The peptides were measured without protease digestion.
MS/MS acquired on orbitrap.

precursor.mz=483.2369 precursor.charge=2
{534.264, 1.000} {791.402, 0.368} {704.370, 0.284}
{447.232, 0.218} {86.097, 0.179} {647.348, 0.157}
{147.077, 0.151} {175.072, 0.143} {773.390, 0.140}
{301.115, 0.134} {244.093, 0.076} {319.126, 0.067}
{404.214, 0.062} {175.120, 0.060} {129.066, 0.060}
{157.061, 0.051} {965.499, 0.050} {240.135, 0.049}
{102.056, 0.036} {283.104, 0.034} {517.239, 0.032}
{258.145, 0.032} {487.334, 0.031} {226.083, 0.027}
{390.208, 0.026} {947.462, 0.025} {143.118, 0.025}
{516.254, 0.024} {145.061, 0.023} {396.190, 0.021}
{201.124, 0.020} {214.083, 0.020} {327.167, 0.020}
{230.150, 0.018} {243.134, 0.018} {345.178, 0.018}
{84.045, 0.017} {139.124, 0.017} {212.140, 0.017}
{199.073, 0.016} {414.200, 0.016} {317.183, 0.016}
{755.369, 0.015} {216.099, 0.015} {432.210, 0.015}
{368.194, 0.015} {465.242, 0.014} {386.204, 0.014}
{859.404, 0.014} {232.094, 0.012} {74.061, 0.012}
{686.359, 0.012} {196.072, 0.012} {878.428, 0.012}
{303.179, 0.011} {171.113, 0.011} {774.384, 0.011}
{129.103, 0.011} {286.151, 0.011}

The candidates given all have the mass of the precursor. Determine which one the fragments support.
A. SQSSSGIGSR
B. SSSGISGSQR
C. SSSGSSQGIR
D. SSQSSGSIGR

Candidate B: SSSGISGSQR. Matched b and y ions per candidate: 3 for A, 12 for B, 7 for C and 4 for D.

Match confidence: very high
Fragment ions: 175.12 y1+ +R | 303.18 y2+ +Q | 390.21 y3+ +S | 447.23 y4+ +G | 534.26 y5+ +S | 647.35 y6+ +I | 704.37 y7+ +G | 791.40 y8+ +S | 878.43 y9+ +S | 175.07 b2+ +SS | 319.13 b4+ +SG | 432.21 b5+ +I | 286.15 y2-NH3+ | 516.25 y5-H2O+ | 517.24 y5-NH3+ | 686.36 y7-H2O+ | 773.39 y8-H2O+ | 157.06 b2-H2O+ | 244.09 b3-H2O+ | 301.12 b4-H2O+ | 414.20 b5-H2O+ | 147.08 a2+ | 404.21 a5+ | 143.12 internal GI-CO | 145.06 internal SG | 171.11 internal GI | 201.12 internal IS | 214.08 internal SSG-H2O | 216.10 internal SQ | 232.09 internal SSG | 240.14 internal SGI-H2O | 258.15 internal SGI | 345.18 internal SSGI | 84.05 imm. Q-NH3 | 86.10 imm. L/I